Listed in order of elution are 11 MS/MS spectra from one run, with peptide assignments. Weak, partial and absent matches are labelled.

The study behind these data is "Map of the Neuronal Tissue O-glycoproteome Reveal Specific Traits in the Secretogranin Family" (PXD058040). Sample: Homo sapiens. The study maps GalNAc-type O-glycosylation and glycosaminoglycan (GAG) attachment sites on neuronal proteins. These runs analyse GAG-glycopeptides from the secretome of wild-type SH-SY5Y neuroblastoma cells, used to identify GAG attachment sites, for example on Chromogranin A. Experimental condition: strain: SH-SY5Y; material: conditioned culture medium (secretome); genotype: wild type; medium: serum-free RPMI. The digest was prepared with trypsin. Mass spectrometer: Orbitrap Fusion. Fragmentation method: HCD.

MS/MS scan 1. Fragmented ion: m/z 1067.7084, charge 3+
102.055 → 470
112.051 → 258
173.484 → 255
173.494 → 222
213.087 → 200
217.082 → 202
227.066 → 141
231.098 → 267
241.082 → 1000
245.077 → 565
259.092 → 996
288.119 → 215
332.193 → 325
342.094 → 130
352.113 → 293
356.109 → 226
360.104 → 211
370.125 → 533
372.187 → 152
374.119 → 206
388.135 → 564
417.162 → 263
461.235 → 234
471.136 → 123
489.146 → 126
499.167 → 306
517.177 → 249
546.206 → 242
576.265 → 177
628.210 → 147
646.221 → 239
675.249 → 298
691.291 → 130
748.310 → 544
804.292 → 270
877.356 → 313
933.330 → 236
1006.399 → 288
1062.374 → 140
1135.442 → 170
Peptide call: [Carbamidomethyl]-TEEEEEEEEEEEEDDEEEEGDDEGQK
Certainty: 0.65
Also possible: TEE[Carbamidomethyl]EEEEEEEEEEDDEEEEGDDEGQK [0.05]
Peak annotations (top candidate):
102.055 → 470 "immonium E"
112.051 → 258 "none"
173.484 → 255 "none"
173.494 → 222 "none"
213.087 → 200 "none"
217.082 → 202 "none"
227.066 → 141 "none"
231.098 → 267 "none"
241.082 → 1000 "none"
245.077 → 565 "none"
259.092 → 996 "none"
288.119 → 215 "b2"
332.193 → 325 "y3"
342.094 → 130 "internal-EDD-H2O"
352.113 → 293 "none"
356.109 → 226 "internal-EED-H2O"
360.104 → 211 "internal-EDD"
370.125 → 533 "internal-EEE-H2O"
372.187 → 152 "none"
374.119 → 206 "internal-EED"
388.135 → 564 "internal-EEE"
417.162 → 263 "b3"
461.235 → 234 "y4"
471.136 → 123 "none"
489.146 → 126 "internal-EEDD"
499.167 → 306 "none"
517.177 → 249 "internal-EEEE"
546.206 → 242 "b4"
576.265 → 177 "y5"
628.210 → 147 "none"
646.221 → 239 "none"
675.249 → 298 "b5"
691.291 → 130 "y6"
748.310 → 544 "y7"
804.292 → 270 "b6"
877.356 → 313 "y8"
933.330 → 236 "b7"
1006.399 → 288 "y9"
1062.374 → 140 "b8"
1135.442 → 170 "y10"

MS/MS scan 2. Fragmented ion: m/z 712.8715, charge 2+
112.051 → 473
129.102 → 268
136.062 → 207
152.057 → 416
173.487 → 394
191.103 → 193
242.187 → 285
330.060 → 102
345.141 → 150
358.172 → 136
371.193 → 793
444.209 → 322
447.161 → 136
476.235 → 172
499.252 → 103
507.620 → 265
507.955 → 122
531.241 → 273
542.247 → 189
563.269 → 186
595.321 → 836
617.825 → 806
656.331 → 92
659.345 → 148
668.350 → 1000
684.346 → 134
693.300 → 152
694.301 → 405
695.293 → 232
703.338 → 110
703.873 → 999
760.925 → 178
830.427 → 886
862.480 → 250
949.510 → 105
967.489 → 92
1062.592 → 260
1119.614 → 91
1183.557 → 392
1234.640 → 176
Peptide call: IKSEHPGLSIGDTA
Certainty: 0.99
Specificity: one end was not made by the enzyme
Peak annotations:
112.051 → 473 "none"
129.102 → 268 "none"
136.062 → 207 "none"
152.057 → 416 "none"
173.487 → 394 "none"
191.103 → 193 "y2"
242.187 → 285 "b2"
330.060 → 102 "none"
345.141 → 150 "y4-H2O"
358.172 → 136 "none"
371.193 → 793 "none"
444.209 → 322 "none"
447.161 → 136 "none"
476.235 → 172 "y5"
499.252 → 103 "none"
507.620 → 265 "none"
507.955 → 122 "none"
531.241 → 273 "none"
542.247 → 189 "none"
563.269 → 186 "y6"
595.321 → 836 "b5"
617.825 → 806 "b12++"
656.331 → 92 "y13++"
659.345 → 148 "b13-H2O++"
668.350 → 1000 "b13++"
684.346 → 134 "none"
693.300 → 152 "none"
694.301 → 405 "none"
695.293 → 232 "none"
703.338 → 110 "none"
703.873 → 999 "precursor-H2O++"
760.925 → 178 "none"
830.427 → 886 "y9"
862.480 → 250 "b8"
949.510 → 105 "b9"
967.489 → 92 "y10"
1062.592 → 260 "b10"
1119.614 → 91 "b11"
1183.557 → 392 "y12"
1234.640 → 176 "b12"

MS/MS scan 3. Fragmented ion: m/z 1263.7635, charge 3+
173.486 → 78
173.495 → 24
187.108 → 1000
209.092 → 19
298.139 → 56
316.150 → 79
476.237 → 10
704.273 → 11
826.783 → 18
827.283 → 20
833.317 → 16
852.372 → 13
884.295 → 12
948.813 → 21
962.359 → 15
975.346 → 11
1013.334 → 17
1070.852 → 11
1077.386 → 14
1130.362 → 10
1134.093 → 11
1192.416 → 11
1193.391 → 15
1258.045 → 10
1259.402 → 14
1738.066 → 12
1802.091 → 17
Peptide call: KEDSDEEEDDDSEEDEEDDEDEDEDEDEIEPA
Certainty: 0.90
Specificity: one end was not made by the enzyme
Peak annotations:
173.486 → 78 "none"
173.495 → 24 "none"
187.108 → 1000 "y2"
209.092 → 19 "none"
298.139 → 56 "y3-H2O"
316.150 → 79 "y3"
476.237 → 10 "none"
704.273 → 11 "b6"
826.783 → 18 "b14++"
827.283 → 20 "b14++ iso1"
833.317 → 16 "b7"
852.372 → 13 "none"
884.295 → 12 "b15++"
948.813 → 21 "b16++"
962.359 → 15 "b8"
975.346 → 11 "none"
1013.334 → 17 "b17++"
1070.852 → 11 "b18++"
1077.386 → 14 "b9"
1130.362 → 10 "none"
1134.093 → 11 "none"
1192.416 → 11 "b10"
1193.391 → 15 "none"
1258.045 → 10 "none"
1259.402 → 14 "none"
1738.066 → 12 "none"
1802.091 → 17 "b30++"

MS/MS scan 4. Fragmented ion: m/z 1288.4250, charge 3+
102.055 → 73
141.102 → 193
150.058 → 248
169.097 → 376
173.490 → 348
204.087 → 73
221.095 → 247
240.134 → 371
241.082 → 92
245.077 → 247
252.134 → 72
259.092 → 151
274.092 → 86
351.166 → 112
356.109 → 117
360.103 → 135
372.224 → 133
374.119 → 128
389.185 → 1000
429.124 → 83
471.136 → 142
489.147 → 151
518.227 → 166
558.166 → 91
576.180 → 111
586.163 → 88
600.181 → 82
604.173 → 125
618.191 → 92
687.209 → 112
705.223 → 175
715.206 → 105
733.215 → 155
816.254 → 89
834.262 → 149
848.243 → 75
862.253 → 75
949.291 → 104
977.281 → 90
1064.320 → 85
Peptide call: EDSDEEEDDDSEEDEEDDEDEDEDEDEIEPAAM
Certainty: 0.90
Specificity: one end was not made by the enzyme
Peak annotations:
102.055 → 73 "a1"
141.102 → 193 "internal-PA-CO"
150.058 → 248 "y1"
169.097 → 376 "internal-PA"
173.490 → 348 "none"
204.087 → 73 "none"
221.095 → 247 "y2"
240.134 → 371 "internal-PAA"
241.082 → 92 "internal-EE-H2O"
245.077 → 247 "b2"
252.134 → 72 "none"
259.092 → 151 "internal-EE"
274.092 → 86 "none"
351.166 → 112 "none"
356.109 → 117 "internal-DEE-H2O"
360.103 → 135 "internal-EDD"
372.224 → 133 "none"
374.119 → 128 "internal-DEE"
389.185 → 1000 "y4"
429.124 → 83 "b4-H2O"
471.136 → 142 "none"
489.147 → 151 "internal-EEDD"
518.227 → 166 "y5"
558.166 → 91 "b5-H2O"
576.180 → 111 "b5"
586.163 → 88 "none"
600.181 → 82 "none"
604.173 → 125 "none"
618.191 → 92 "none"
687.209 → 112 "b6-H2O"
705.223 → 175 "b6"
715.206 → 105 "none"
733.215 → 155 "none"
816.254 → 89 "b7-H2O"
834.262 → 149 "b7"
848.243 → 75 "none"
862.253 → 75 "none"
949.291 → 104 "b8"
977.281 → 90 "none"
1064.320 → 85 "b9"

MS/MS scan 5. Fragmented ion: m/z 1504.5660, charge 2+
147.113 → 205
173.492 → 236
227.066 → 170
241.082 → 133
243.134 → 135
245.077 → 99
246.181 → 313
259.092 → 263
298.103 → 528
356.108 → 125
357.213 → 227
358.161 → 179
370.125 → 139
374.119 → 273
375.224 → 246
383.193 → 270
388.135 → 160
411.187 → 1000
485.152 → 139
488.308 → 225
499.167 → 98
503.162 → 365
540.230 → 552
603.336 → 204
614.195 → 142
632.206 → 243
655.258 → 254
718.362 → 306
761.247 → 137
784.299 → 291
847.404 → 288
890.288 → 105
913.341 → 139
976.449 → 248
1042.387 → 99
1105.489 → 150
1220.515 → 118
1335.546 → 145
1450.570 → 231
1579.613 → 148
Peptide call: EN[Ammonia-loss]AIEDEEEEEEEDDDEEEDDLEVK
Certainty: 0.70
Peak annotations:
147.113 → 205 "y1"
173.492 → 236 "none"
227.066 → 170 "b2"
241.082 → 133 "internal-EE-H2O"
243.134 → 135 "internal-IE"
245.077 → 99 "internal-ED"
246.181 → 313 "y2"
259.092 → 263 "internal-EE"
298.103 → 528 "b3"
356.108 → 125 "internal-EDE-H2O"
357.213 → 227 "y3-H2O"
358.161 → 179 "internal-IED"
370.125 → 139 "internal-EEE-H2O"
374.119 → 273 "internal-EDE"
375.224 → 246 "y3"
383.193 → 270 "a4"
388.135 → 160 "internal-EEE"
411.187 → 1000 "b4"
485.152 → 139 "none"
488.308 → 225 "y4"
499.167 → 98 "none"
503.162 → 365 "internal-EDEE"
540.230 → 552 "b5"
603.336 → 204 "y5"
614.195 → 142 "none"
632.206 → 243 "none"
655.258 → 254 "b6"
718.362 → 306 "y6"
761.247 → 137 "none"
784.299 → 291 "b7"
847.404 → 288 "y7"
890.288 → 105 "none"
913.341 → 139 "b8"
976.449 → 248 "y8"
1042.387 → 99 "b9"
1105.489 → 150 "y9"
1220.515 → 118 "y10"
1335.546 → 145 "y11"
1450.570 → 231 "y12"
1579.613 → 148 "y13"

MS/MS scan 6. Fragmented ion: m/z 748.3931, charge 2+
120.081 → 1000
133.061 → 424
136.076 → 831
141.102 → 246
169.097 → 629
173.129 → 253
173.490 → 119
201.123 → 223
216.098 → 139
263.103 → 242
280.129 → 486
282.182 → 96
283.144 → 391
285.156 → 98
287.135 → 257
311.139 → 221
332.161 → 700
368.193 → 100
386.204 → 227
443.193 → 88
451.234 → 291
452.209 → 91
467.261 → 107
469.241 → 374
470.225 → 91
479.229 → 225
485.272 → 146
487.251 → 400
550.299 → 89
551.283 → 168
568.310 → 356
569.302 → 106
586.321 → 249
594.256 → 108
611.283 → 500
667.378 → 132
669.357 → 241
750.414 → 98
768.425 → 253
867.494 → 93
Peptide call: TVTNAVVTVPAYFN
Certainty: 0.99
Specificity: one end was not made by the enzyme
Peak annotations:
120.081 → 1000 "immonium F"
133.061 → 424 "y1"
136.076 → 831 "immonium Y"
141.102 → 246 "internal-PA-CO"
169.097 → 629 "internal-PA"
173.129 → 253 "a2"
173.490 → 119 "none"
201.123 → 223 "b2"
216.098 → 139 "internal-TN"
263.103 → 242 "y2-NH3"
280.129 → 486 "y2"
282.182 → 96 "none"
283.144 → 391 "internal-YF-CO"
285.156 → 98 "internal-NAV"
287.135 → 257 "internal-TNA"
311.139 → 221 "internal-YF"
332.161 → 700 "internal-PAY"
368.193 → 100 "none"
386.204 → 227 "internal-VTNA"
443.193 → 88 "y3"
451.234 → 291 "none"
452.209 → 91 "none"
467.261 → 107 "none"
469.241 → 374 "b5-H2O"
470.225 → 91 "b5-NH3"
479.229 → 225 "internal-PAYF"
485.272 → 146 "none"
487.251 → 400 "b5"
550.299 → 89 "none"
551.283 → 168 "none"
568.310 → 356 "b6-H2O"
569.302 → 106 "none"
586.321 → 249 "b6"
594.256 → 108 "y5-NH3"
611.283 → 500 "y5"
667.378 → 132 "b7-H2O"
669.357 → 241 "none"
750.414 → 98 "none"
768.425 → 253 "b8-H2O"
867.494 → 93 "b9-H2O"

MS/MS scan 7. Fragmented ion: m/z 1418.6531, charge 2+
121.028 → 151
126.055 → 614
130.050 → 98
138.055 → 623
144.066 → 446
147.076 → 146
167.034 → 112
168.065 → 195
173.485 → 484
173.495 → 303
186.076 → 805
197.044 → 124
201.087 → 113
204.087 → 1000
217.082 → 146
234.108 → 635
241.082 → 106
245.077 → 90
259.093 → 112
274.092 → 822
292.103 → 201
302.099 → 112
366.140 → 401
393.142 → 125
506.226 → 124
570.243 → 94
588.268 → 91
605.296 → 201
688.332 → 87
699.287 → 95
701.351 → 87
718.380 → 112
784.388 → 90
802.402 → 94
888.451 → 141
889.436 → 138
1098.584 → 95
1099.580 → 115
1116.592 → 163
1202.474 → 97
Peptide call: VLDNYLTSPLPEEVDETSAEDEGVSQ
Certainty: 0.60
Peak annotations:
121.028 → 151 "none"
126.055 → 614 "none"
130.050 → 98 "y1-NH3"
138.055 → 623 "none"
144.066 → 446 "none"
147.076 → 146 "y1"
167.034 → 112 "none"
168.065 → 195 "none"
173.485 → 484 "none"
173.495 → 303 "none"
186.076 → 805 "none"
197.044 → 124 "none"
201.087 → 113 "none"
204.087 → 1000 "none"
217.082 → 146 "y2-NH3"
234.108 → 635 "y2"
241.082 → 106 "none"
245.077 → 90 "none"
259.093 → 112 "none"
274.092 → 822 "none"
292.103 → 201 "none"
302.099 → 112 "internal-DEG"
366.140 → 401 "none"
393.142 → 125 "internal-DNY"
506.226 → 124 "internal-LDNY"
570.243 → 94 "internal-PEEVD"
588.268 → 91 "b5-NH3"
605.296 → 201 "b5"
688.332 → 87 "none"
699.287 → 95 "internal-PEEVDE"
701.351 → 87 "b6-NH3"
718.380 → 112 "b6"
784.388 → 90 "none"
802.402 → 94 "b7-NH3"
888.451 → 141 "b8-H2O"
889.436 → 138 "b8-NH3"
1098.584 → 95 "b10-H2O"
1099.580 → 115 "b10-H2O iso1"
1116.592 → 163 "b10"
1202.474 → 97 "none"

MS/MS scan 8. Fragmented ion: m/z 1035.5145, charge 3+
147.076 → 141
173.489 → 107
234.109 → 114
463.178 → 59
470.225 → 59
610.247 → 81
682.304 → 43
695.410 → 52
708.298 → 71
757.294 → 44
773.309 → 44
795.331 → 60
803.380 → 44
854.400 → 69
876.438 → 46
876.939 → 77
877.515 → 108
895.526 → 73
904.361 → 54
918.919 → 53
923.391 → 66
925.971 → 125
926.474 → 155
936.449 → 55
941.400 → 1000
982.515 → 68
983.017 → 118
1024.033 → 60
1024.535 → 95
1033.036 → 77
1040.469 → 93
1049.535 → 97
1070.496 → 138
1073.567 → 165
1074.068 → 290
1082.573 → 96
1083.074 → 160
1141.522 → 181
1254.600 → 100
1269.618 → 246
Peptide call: MKEIAEAYLGYPVTNAVITVPAYFNDSQ
Certainty: 0.90
Specificity: one end was not made by the enzyme
Peak annotations:
147.076 → 141 "y1"
173.489 → 107 "none"
234.109 → 114 "y2"
463.178 → 59 "y4"
470.225 → 59 "none"
610.247 → 81 "y5"
682.304 → 43 "none"
695.410 → 52 "none"
708.298 → 71 "internal-PAYFND"
757.294 → 44 "none"
773.309 → 44 "y6"
795.331 → 60 "none"
803.380 → 44 "none"
854.400 → 69 "none"
876.438 → 46 "b16++"
876.939 → 77 "b16++ iso1"
877.515 → 108 "none"
895.526 → 73 "none"
904.361 → 54 "none"
918.919 → 53 "none"
923.391 → 66 "y8-H2O"
925.971 → 125 "b17++"
926.474 → 155 "b17++ iso1"
936.449 → 55 "b8"
941.400 → 1000 "y8"
982.515 → 68 "b18++"
983.017 → 118 "b18++ iso1"
1024.033 → 60 "b19-H2O++"
1024.535 → 95 "b19-H2O++ iso1"
1033.036 → 77 "b19++"
1040.469 → 93 "y9"
1049.535 → 97 "b9"
1070.496 → 138 "none"
1073.567 → 165 "b20-H2O++"
1074.068 → 290 "b20-NH3++"
1082.573 → 96 "b20++"
1083.074 → 160 "b20++ iso1"
1141.522 → 181 "y10"
1254.600 → 100 "y11"
1269.618 → 246 "b11"

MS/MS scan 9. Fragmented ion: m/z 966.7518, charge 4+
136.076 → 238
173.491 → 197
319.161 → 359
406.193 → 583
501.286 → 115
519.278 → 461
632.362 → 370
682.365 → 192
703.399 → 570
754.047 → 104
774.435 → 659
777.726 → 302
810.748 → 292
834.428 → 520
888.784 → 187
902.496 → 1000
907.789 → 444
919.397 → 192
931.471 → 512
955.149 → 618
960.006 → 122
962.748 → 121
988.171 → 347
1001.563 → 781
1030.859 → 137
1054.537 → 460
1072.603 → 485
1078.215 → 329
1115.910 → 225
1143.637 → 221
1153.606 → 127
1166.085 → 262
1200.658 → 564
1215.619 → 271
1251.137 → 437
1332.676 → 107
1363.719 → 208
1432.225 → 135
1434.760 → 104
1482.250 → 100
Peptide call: LLQDFFNGK[Carbamidomethyl]ELNKSINPDEAVAYGAAVQAAILSGDK
Certainty: 0.15
Also possible: LLQDFFNGKELNK[Carbamidomethyl]SINPDEAVAYGAAVQAAILSGDK [0.15]
Peak annotations (top candidate):
136.076 → 238 "immonium Y"
173.491 → 197 "none"
319.161 → 359 "y3"
406.193 → 583 "y4"
501.286 → 115 "y10++"
519.278 → 461 "y5"
632.362 → 370 "y6"
682.365 → 192 "y14++"
703.399 → 570 "y7"
754.047 → 104 "b19+++"
774.435 → 659 "y8"
777.726 → 302 "b20+++"
810.748 → 292 "b21+++"
834.428 → 520 "b22+++"
888.784 → 187 "b23+++"
902.496 → 1000 "y9"
907.789 → 444 "b24+++"
919.397 → 192 "none"
931.471 → 512 "b25+++"
955.149 → 618 "b26+++"
960.006 → 122 "b16++"
962.748 → 121 "none"
988.171 → 347 "b27+++"
1001.563 → 781 "y10"
1030.859 → 137 "b28+++"
1054.537 → 460 "b29+++"
1072.603 → 485 "y11"
1078.215 → 329 "b30+++"
1115.910 → 225 "b31+++"
1143.637 → 221 "y12"
1153.606 → 127 "b32+++"
1166.085 → 262 "b20++"
1200.658 → 564 "y13"
1215.619 → 271 "b21++"
1251.137 → 437 "b22++"
1332.676 → 107 "b23++"
1363.719 → 208 "y14"
1432.225 → 135 "b26++"
1434.760 → 104 "y15"
1482.250 → 100 "none"

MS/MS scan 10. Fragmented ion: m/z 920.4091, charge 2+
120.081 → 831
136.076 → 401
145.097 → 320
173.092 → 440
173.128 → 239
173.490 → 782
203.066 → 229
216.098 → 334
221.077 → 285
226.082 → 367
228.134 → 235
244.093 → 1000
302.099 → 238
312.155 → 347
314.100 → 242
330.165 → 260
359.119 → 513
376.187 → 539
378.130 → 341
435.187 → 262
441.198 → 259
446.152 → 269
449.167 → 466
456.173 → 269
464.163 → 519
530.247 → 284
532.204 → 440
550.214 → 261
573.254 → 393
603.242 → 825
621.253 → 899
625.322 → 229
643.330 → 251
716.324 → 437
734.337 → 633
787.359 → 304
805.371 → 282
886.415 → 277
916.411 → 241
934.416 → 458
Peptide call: TAFDDAIAELDTLNEDS
Certainty: 0.99
Specificity: one end was not made by the enzyme
Peak annotations:
120.081 → 831 "immonium F"
136.076 → 401 "none"
145.097 → 320 "a2"
173.092 → 440 "b2"
173.128 → 239 "none"
173.490 → 782 "none"
203.066 → 229 "y2-H2O"
216.098 → 334 "internal-NE-CO"
221.077 → 285 "y2"
226.082 → 367 "internal-NE-H2O"
228.134 → 235 "internal-LN"
244.093 → 1000 "internal-NE"
302.099 → 238 "internal-DDA"
312.155 → 347 "internal-LDT-H2O"
314.100 → 242 "none"
330.165 → 260 "internal-LDT"
359.119 → 513 "internal-NED"
376.187 → 539 "none"
378.130 → 341 "internal-FDD"
435.187 → 262 "b4"
441.198 → 259 "none"
446.152 → 269 "y4-H2O"
449.167 → 466 "internal-AFDD"
456.173 → 269 "none"
464.163 → 519 "y4"
530.247 → 284 "none"
532.204 → 440 "b5-H2O"
550.214 → 261 "b5"
573.254 → 393 "none"
603.242 → 825 "b6-H2O"
621.253 → 899 "b6"
625.322 → 229 "none"
643.330 → 251 "none"
716.324 → 437 "b7-H2O"
734.337 → 633 "b7"
787.359 → 304 "b8-H2O"
805.371 → 282 "b8"
886.415 → 277 "none"
916.411 → 241 "b9-H2O"
934.416 → 458 "b9"

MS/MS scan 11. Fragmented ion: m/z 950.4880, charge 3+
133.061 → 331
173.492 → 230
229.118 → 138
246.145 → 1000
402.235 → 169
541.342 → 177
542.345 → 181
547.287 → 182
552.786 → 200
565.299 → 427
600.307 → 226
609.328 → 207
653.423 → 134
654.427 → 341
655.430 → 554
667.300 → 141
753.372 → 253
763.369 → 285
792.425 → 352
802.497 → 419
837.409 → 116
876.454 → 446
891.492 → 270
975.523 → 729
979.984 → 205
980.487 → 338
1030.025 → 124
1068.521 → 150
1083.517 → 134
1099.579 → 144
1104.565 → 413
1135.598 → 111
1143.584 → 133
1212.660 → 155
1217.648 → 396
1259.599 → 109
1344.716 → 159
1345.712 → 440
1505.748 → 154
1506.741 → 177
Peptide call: LM[Oxidation]EPIYLVEIQC[Carbamidomethyl]PEQVVGGIYGVLN
Certainty: 0.98
Specificity: one end was not made by the enzyme
Peak annotations:
133.061 → 331 "y1"
173.492 → 230 "none"
229.118 → 138 "y2-NH3"
246.145 → 1000 "y2"
402.235 → 169 "y4"
541.342 → 177 "none"
542.345 → 181 "none"
547.287 → 182 "none"
552.786 → 200 "none"
565.299 → 427 "y5"
600.307 → 226 "b5"
609.328 → 207 "none"
653.423 → 134 "none"
654.427 → 341 "none"
655.430 → 554 "none"
667.300 → 141 "none"
753.372 → 253 "none"
763.369 → 285 "b6"
792.425 → 352 "y8"
802.497 → 419 "none"
837.409 → 116 "none"
876.454 → 446 "b7"
891.492 → 270 "y9"
975.523 → 729 "b8"
979.984 → 205 "none"
980.487 → 338 "none"
1030.025 → 124 "none"
1068.521 → 150 "none"
1083.517 → 134 "none"
1099.579 → 144 "none"
1104.565 → 413 "b9"
1135.598 → 111 "none"
1143.584 → 133 "none"
1212.660 → 155 "none"
1217.648 → 396 "b10"
1259.599 → 109 "none"
1344.716 → 159 "y13"
1345.712 → 440 "b11"
1505.748 → 154 "b12"
1506.741 → 177 "b12 iso1"